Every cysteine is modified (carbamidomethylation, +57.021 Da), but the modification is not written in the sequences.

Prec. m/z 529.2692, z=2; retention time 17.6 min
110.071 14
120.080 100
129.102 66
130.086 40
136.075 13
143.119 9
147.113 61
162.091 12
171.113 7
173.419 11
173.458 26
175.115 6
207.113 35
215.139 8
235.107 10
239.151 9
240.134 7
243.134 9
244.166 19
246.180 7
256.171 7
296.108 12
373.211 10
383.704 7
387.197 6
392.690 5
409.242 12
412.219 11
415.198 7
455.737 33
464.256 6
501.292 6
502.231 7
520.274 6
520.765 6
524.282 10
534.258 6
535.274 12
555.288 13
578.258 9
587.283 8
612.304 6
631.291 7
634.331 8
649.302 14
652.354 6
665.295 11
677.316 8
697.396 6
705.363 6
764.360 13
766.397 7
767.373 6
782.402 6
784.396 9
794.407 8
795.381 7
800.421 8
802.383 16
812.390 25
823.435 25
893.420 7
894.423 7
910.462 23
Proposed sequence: FSGNKDYVK (confident, 99%)
Theoretical neutral mass: 1056.5240 Da; Precursor mass error: -0.2 ppm; Explained intensity: 58%; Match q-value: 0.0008; Protein match: Ser/Thr phosphatase family protein (sbcD, D5RFU6); Location: 15-23; Observed mass: 1056.524 Da; Stretches of unproven order: none
Annotated peaks:
| m/z | ion |
|---|---|
| 147.113 | y1 |
| 246.180 | y2 |
| 409.242 | y3 |
| 524.282 | y4 |
| 652.354 | y5 |
| 766.397 | y6 |
| 383.704 | y6++ |
| 823.435 | y7 |
| 412.219 | y7++ |
| 910.462 | y8 |
| 455.737 | y8++ |
| 235.107 | b2 |
| 534.258 | b5 |
| 649.302 | b6 |
| 129.102 | y1-H2O |
| 130.086 | y1-NH3 |
| 631.291 | b6-H2O |
| 893.420 | b8-H2O |
| 207.113 | a2 |
| 520.274 | parent-H2O++ |
| 520.765 | parent-NH3++ |
| 387.197 | internal SGNK |
| 120.080 | imm F |
| 136.075 | imm Y |
| 894.423 | b8-H2O isotope |

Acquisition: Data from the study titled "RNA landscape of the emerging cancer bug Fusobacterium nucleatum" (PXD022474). The sample derives from Fusobacterium nucleatum subsp. nucleatum ATCC 23726. Experimental condition: strain: ATCC 23726. The peptides result from digestion with trypsin. Peptides were fragmented with HCD and the spectra were recorded on Orbitrap Fusion.